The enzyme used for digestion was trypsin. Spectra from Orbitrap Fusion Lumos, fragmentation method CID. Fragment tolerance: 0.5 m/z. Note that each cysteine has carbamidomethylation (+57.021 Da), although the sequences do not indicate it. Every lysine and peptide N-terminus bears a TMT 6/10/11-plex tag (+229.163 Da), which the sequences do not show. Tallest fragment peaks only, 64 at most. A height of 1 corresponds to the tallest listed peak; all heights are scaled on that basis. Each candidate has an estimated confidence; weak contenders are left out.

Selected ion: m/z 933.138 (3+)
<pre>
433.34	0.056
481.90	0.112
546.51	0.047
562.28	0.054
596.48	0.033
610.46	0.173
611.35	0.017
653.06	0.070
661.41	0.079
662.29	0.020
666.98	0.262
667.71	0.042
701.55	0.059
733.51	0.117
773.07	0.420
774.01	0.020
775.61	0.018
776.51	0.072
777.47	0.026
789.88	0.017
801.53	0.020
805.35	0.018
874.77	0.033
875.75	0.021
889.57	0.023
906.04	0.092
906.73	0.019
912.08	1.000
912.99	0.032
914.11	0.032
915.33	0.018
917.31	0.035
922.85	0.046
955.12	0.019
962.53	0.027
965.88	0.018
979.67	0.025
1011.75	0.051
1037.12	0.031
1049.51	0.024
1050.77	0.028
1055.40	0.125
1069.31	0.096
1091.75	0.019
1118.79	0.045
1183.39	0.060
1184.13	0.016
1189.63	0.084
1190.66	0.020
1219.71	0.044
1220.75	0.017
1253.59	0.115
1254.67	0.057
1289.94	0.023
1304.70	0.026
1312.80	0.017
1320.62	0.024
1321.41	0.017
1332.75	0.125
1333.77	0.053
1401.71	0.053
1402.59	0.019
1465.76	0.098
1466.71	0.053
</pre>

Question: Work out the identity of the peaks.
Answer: y2 +GK (433.34), y3 +E (562.28), y4 +V (661.41), y5 +D (776.51), y6 +I (889.57), y7 +C (1049.51), y9 +GM[Oxidation] (1253.59), y11 +PD (1465.76), y11++ (733.51), b4 (962.53), b4++ (481.90), b5++ +E (546.51), b6 +Q (1219.71), b6++ (610.46), b7 +I (1332.75), b7++ (666.98), b9++ +PD (773.07), b13++ (1011.75), b14++ +D (1069.31), b15++ +V (1118.79), y4 iso1 (662.29), y5 iso1 (777.47), b6 iso1 (1220.75), y9 iso1 (1254.67), b7 iso1 (1333.77), y11 iso1 (1466.71)

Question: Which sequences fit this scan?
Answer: MEKDEQIPDGM[Oxidation]CIDVEGK
Confidence in the match: 99%